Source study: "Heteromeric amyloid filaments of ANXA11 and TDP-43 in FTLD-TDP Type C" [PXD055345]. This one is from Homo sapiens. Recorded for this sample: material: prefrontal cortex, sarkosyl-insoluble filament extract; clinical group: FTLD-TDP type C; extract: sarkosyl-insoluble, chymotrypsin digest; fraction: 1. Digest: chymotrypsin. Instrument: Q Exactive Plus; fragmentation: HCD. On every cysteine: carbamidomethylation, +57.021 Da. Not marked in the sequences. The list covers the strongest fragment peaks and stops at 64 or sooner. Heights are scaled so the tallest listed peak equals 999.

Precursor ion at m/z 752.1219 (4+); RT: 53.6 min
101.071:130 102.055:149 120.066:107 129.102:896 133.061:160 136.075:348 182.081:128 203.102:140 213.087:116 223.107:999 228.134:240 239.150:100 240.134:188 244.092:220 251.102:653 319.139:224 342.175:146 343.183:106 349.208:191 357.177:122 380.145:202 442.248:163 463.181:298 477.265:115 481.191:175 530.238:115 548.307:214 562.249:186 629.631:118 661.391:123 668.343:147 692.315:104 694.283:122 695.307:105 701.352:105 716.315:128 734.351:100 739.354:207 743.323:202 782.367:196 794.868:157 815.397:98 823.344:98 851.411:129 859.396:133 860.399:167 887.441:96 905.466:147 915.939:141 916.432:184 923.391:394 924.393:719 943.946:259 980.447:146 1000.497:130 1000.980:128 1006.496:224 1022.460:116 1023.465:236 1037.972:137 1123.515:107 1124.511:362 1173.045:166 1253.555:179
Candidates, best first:
* DQKSQEVEDKTRANEQLTDELAQKTT: 99%
Mass error: -0.0 ppm
Explained intensity: 26%
Bond coverage: 13 of 25
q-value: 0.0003
Source protein: Kinesin heavy chain isoform 5C (KIF5C, O60282)
Protein positions: 499-524
Cleavage: one end was not made by the enzyme
Order not shown by the fragments: D1-Q2, K3-E6, E8-D9, K10-Q16, K24-T25
Identified fragments: 101.071 -> Q immonium, 102.055 -> y(1)-H2O, 120.066 -> y(1), 203.102 -> y(2)-H2O, 244.092 -> b(2), 349.208 -> y(3), 357.177 -> internal-QEV, 477.265 -> y(4), 530.238 -> b(9)^2, 548.307 -> y(5), 629.631 -> b(16)^3, 661.391 -> y(6), 716.315 -> b(6), 739.354 -> b(19)^3, 782.367 -> b(20)^3, 815.397 -> b(7), 887.441 -> y(8)-H2O, 905.466 -> y(8), 943.946 -> b(16)^2, 1000.497 -> b(17)^2, 1006.496 -> y(9), 1173.045 -> b(20)^2